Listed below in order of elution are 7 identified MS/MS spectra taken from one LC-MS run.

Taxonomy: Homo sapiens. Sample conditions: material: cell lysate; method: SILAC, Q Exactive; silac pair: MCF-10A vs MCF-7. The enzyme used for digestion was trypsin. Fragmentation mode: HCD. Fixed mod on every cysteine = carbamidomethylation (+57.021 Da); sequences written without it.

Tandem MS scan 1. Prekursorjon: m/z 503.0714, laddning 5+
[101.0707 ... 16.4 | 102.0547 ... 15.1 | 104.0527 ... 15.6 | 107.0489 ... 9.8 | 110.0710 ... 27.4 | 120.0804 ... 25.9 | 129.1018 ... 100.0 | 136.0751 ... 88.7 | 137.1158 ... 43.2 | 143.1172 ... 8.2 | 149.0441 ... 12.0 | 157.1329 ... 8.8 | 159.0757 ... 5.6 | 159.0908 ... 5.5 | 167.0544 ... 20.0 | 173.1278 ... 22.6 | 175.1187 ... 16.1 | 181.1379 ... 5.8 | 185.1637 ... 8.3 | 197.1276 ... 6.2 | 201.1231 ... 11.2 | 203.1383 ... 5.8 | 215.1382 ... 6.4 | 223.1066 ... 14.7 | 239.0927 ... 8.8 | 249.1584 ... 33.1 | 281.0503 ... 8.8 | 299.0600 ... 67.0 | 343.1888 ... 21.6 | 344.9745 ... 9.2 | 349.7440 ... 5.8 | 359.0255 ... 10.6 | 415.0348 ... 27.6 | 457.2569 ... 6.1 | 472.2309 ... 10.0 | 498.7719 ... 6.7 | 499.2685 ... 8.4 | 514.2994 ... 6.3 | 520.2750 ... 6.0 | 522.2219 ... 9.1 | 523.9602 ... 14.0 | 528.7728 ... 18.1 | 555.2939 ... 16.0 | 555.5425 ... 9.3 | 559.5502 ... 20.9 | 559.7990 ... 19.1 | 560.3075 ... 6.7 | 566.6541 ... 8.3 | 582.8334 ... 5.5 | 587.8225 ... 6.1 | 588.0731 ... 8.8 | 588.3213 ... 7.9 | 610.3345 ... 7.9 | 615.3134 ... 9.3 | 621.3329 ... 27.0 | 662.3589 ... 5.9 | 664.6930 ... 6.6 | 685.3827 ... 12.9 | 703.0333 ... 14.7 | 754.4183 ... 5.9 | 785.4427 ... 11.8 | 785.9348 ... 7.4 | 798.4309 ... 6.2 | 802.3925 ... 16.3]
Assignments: y1 175.12; y5 685.38; y5^2 343.19; y7^2 472.23; y8^2 528.77; y10^2 621.33; y11^3 457.26; y13^2 785.44; y13^3 523.96; y15^3 610.33; y16^3 664.69; y17^3 703.03; b4 520.28; b14^3 566.65; a2 249.16; imm. Q 101.07; imm. E 102.05; imm. M 104.05; imm. Y 136.08
Peptide call: YIKDYMKSIKGKLEEQRPER
Est. probability: 99%
Lower-ranked matches: none found
Molecular formula: C111H183N31O33S; Species: Homo sapiens; Order not shown by the fragments: Y1-K3, M6-K7, S8-I9, G11-K12, Q16-E19

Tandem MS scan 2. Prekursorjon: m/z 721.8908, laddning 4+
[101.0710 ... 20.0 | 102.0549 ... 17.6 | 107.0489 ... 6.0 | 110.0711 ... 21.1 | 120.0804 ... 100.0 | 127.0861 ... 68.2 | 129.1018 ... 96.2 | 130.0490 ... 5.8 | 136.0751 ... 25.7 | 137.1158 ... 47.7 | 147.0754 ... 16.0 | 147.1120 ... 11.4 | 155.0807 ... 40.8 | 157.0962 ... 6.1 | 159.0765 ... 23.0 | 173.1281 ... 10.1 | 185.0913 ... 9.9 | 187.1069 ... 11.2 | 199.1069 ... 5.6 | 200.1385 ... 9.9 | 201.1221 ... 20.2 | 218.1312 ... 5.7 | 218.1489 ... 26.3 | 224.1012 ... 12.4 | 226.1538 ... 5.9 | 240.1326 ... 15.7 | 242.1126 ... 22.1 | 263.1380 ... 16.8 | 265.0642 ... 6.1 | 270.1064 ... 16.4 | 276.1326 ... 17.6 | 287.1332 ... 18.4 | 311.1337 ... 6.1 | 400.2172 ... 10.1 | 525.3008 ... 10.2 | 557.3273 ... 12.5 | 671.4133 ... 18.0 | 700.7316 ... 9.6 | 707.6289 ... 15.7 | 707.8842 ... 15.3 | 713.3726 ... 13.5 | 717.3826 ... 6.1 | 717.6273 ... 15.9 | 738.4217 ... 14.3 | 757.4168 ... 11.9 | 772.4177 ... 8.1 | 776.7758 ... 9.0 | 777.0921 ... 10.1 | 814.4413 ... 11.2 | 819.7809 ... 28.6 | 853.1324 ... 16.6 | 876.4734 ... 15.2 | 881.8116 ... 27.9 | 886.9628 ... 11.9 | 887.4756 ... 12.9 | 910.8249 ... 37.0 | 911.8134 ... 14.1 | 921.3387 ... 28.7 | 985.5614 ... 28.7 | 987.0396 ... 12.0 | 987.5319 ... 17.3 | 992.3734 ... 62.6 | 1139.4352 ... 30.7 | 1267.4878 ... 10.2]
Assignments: y1 147.11; y2 218.15; y6 671.41; y10 985.56; y11^2 557.33; y20^3 700.73; y21^3 738.42; y22^3 776.78; y23^3 819.78; y25^3 881.81; y26^3 910.82; y27^4 707.63; b2 155.08; b3 242.11; y1-H2O 129.10; y2-H2O 200.14; y2-NH3 201.12; b3-H2O 224.10; b4-H2O 311.13; a2 127.09; precursor-H2O^4 717.38; precursor-NH3^4 717.63; int(QAS) 287.13; int(QASI) 400.22; int(PKVEA) 525.30; imm. Q 101.07; imm. E 102.05; y27^4 isotope 707.88
Peptide call: GPSSVEDIKAKMQASIEKGGSLPKVEAK
Est. probability: 90%
Lower-ranked matches: none found
Molecular formula: C124H214N34O42S; Species: Homo sapiens; Order not shown by the fragments: S4-V5, K9-E17, G19-L22, P23-E26

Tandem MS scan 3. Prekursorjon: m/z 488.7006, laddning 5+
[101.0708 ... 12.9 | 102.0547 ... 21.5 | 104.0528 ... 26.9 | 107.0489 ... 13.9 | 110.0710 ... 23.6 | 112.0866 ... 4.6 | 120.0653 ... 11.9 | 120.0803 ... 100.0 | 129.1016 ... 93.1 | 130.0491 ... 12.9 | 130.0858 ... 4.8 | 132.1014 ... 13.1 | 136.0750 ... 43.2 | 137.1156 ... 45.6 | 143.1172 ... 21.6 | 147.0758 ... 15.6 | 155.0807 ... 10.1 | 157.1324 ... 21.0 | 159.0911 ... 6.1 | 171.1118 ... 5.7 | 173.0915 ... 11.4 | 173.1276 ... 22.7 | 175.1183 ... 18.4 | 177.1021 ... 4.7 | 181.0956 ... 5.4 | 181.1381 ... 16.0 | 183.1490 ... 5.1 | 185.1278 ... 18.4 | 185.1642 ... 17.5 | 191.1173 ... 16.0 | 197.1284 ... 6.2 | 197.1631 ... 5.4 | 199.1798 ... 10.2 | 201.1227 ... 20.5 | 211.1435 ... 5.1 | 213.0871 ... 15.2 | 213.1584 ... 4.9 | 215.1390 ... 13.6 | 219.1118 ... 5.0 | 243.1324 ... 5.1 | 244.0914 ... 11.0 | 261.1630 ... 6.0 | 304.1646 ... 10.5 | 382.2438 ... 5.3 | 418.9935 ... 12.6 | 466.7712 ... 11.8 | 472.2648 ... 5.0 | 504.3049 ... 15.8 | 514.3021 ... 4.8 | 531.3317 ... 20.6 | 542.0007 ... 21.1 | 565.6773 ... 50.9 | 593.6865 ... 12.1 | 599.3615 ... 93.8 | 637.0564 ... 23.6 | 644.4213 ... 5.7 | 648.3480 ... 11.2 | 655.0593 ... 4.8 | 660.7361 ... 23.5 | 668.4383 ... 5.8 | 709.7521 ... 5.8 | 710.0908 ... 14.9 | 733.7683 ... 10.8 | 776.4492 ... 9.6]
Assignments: y1 175.12; y13^3 504.30; y14^3 542.00; y15^3 565.68; y16^3 599.36; y17^3 637.06; y18^3 660.74; y19^3 709.75; b5 531.33; b5-NH3 514.30; imm. H 110.07; imm. R-NH3 112.09; imm. F 120.08; imm. Y 136.08
Peptide call: KIAFAITAIKGVGRRYAHVVLR
Est. probability: 90%
Lower-ranked matches: none found
Molecular formula: C113H191N35O25; Species: Homo sapiens; Order not shown by the fragments: K1-A3, K10-L21

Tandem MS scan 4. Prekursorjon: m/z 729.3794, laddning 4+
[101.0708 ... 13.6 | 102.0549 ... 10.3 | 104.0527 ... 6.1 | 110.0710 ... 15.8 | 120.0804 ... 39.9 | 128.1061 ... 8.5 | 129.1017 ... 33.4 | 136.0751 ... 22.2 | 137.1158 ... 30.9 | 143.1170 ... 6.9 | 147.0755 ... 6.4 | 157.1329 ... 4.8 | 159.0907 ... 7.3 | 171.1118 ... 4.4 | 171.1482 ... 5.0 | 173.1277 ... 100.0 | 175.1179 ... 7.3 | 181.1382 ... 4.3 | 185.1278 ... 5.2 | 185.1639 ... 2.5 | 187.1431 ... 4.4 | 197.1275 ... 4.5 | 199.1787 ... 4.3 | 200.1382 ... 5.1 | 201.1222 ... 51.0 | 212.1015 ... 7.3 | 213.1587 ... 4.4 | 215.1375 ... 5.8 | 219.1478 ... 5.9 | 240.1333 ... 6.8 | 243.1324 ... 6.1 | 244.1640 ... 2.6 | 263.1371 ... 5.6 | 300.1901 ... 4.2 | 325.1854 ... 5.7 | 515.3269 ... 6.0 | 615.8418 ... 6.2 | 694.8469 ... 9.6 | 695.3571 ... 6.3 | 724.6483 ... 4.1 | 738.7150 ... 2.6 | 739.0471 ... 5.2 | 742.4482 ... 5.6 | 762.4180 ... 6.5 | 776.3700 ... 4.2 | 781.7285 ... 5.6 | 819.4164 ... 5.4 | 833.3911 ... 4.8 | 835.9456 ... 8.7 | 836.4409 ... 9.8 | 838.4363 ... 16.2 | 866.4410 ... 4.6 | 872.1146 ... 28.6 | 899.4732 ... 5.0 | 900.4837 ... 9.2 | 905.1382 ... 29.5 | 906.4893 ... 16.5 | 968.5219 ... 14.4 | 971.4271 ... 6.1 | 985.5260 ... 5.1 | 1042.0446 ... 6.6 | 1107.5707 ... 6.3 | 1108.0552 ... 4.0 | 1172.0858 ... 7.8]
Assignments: y1 175.12; y5 515.33; y7 742.45; y10 985.53; y16^2 835.95; y18^2 968.52; y19^2 1042.04; y20^2 1107.57; y20^3 738.72; y21^2 1172.09; y21^3 781.73; y23^3 838.44; y24^3 872.11; y25^3 905.14; b2 201.12; b3 300.19; b16^2 900.48; b23^3 819.42; a2 173.13; int(GI-CO) 143.12; int(AL-CO) 157.13; int(GI) 171.11; int(AL) 185.13; int(LV-CO) 185.16; int(LV) 213.16; int(IE-CO) 215.14; int(IE) 243.13; imm. E 102.05; imm. M 104.05; imm. H 110.07; imm. F 120.08; y20^3 isotope 739.05; y16^2 isotope 836.44
Peptide call: TVVTGIEMFHKSLERAEAGDNLGALVR as its M+1 isotope
Est. probability: 90%
Lower-ranked matches: none found
Molecular formula: C126H209N37O40S; Species: Homo sapiens; Order not shown by the fragments: T1-V2, G5-I6, H10-K11, S12-A16, A18-D20, N21-L22, A24-V26

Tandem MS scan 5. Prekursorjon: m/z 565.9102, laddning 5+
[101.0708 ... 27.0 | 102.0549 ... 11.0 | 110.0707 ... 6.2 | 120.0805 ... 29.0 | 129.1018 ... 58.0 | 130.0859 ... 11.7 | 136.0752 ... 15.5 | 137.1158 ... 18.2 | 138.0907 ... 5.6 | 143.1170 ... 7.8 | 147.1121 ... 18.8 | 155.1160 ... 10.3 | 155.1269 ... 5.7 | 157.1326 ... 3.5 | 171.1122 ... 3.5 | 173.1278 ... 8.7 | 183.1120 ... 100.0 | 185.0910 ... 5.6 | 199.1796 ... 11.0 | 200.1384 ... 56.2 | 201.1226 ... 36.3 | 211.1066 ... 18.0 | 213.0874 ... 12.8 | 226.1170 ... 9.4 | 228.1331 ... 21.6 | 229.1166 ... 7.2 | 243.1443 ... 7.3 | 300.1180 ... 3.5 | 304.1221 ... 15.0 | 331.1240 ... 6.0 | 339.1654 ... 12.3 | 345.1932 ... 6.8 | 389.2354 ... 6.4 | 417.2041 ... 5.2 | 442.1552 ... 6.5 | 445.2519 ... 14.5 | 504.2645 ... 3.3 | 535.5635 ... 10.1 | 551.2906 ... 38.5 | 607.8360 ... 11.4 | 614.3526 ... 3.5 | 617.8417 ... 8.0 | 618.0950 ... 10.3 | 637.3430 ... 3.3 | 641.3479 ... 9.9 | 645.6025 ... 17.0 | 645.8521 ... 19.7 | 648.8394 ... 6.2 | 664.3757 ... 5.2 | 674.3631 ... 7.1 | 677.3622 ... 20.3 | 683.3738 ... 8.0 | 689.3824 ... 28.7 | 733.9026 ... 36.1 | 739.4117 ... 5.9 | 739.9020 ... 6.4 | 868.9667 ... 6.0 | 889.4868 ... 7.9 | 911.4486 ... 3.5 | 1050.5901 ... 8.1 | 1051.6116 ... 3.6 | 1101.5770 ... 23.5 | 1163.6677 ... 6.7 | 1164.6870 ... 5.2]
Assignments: y1 147.11; y3 389.24; y4 504.26; y6 689.38; y6^2 345.19; y8 889.49; y8^2 445.25; y10 1101.58; y10^2 551.29; y11^2 607.84; y12^2 664.38; b2 229.12; y1-H2O 129.10; y1-NH3 130.09; y5-H2O 614.35; b2-H2O 211.11; b3-H2O 339.17; b8-NH3 911.45; a1 102.05; a2 201.12; int(PDS) 300.12; int(TND) 331.12; imm. Q 101.07
Peptide call: EVQTNDLKEVVNKLIPDSIGKDIEK as its M+1 isotope
Est. probability: 85%
Lower-ranked matches: none found
Molecular formula: C123H210N32O43; Species: Homo sapiens; Order not shown by the fragments: E1-V2, Q3-K13, P16-D17, S18-I19, G20-K21, I23-E24

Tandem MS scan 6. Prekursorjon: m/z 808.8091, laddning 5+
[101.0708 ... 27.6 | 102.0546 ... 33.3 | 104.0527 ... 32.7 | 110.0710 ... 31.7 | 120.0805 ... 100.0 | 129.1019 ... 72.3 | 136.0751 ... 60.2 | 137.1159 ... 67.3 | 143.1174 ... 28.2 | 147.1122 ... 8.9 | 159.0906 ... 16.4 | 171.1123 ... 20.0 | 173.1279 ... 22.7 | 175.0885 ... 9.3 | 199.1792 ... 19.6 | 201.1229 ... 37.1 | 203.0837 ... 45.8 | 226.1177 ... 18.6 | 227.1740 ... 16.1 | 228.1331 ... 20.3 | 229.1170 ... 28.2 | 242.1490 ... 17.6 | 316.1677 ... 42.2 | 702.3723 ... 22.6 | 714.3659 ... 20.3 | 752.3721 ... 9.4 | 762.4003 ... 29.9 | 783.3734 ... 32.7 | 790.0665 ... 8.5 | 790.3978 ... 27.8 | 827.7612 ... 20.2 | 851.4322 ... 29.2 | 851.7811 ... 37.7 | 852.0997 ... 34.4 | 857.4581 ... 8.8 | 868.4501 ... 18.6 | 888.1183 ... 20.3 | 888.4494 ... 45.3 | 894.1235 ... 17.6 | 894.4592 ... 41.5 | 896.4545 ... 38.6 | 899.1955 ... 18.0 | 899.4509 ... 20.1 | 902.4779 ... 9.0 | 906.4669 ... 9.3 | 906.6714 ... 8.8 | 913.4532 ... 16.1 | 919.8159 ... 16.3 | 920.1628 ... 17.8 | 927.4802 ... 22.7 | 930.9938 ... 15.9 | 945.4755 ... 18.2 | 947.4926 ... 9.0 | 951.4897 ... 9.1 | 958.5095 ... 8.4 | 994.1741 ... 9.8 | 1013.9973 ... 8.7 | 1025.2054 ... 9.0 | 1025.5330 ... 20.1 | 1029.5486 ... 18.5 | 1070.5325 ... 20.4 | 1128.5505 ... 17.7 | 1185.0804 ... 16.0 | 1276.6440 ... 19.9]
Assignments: y1 147.11; y13^2 762.40; y15^2 888.45; y16^2 945.48; y17^2 1014.00; y18^2 1070.53; y19^3 752.37; y20^3 790.07; y21^3 827.76; y22^2 1276.64; y22^3 851.43; y23^3 894.12; b2 203.08; b3 316.17; y1-H2O 129.10; b9-H2O 913.45; a2 175.09; imm. Q 101.07; imm. E 102.05; imm. M 104.05; imm. H 110.07; imm. F 120.08; y20^3 isotope 790.40; y23^3 isotope 894.46
Peptide call: MALIQMGSVEEAVQALIDLHNHDLGENHHLRVSFSK as its M+1 isotope
Est. probability: 85%
Lower-ranked matches: none found
Molecular formula: C175H280N52O54S2; Species: Homo sapiens; Order not shown by the fragments: M1-A2, I4-V13, H22-D23, L24-S35

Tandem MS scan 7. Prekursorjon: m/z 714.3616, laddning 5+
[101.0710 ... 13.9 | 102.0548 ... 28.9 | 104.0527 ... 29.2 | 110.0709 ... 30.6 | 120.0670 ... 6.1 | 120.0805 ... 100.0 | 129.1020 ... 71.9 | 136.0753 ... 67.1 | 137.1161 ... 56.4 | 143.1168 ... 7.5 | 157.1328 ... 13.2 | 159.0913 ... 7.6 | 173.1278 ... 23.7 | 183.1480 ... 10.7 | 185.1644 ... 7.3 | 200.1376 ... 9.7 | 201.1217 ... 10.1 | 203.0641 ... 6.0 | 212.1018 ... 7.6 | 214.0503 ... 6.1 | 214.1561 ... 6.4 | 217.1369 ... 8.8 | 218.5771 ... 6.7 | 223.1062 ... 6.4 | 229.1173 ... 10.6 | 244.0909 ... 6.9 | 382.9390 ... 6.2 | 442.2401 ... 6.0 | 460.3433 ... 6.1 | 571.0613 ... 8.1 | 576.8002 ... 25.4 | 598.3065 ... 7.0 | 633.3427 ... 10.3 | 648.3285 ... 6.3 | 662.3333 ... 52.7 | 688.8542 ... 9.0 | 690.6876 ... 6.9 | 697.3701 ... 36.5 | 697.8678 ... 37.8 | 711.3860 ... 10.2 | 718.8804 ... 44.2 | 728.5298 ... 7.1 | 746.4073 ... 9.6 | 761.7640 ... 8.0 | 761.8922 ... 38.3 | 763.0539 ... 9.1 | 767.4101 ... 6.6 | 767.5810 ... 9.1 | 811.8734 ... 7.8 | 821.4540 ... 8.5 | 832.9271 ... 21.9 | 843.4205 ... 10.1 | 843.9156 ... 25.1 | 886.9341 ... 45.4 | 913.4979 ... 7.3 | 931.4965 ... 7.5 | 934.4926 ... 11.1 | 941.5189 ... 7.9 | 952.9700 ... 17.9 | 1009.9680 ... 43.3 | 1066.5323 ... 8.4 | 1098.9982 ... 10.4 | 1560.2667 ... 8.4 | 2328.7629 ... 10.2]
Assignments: y9^2 576.80; y10^2 633.34; y11^2 697.37; y12^2 761.89; y13^2 843.42; y14^2 886.93; y16^2 1009.97; y17^2 1066.53; b10^2 598.31; b11^2 662.33; b12^2 718.88; b14^2 832.93; y11-NH3^2 688.85; int(DL-CO) 201.12; int(DL) 229.12; int(DQ) 244.09; imm. Q 101.07; imm. E 102.05; imm. M 104.05; imm. F 120.08; imm. Y 136.08; y11^2 isotope 697.87
Peptide call: KFTYRGVDLDQLLDMSYEQLMQLYSARQR
Est. probability: 90%
Lower-ranked matches: none found
Molecular formula: C157H247N43O48S2; Species: Homo sapiens; Order not shown by the fragments: K1-D10, M21-R29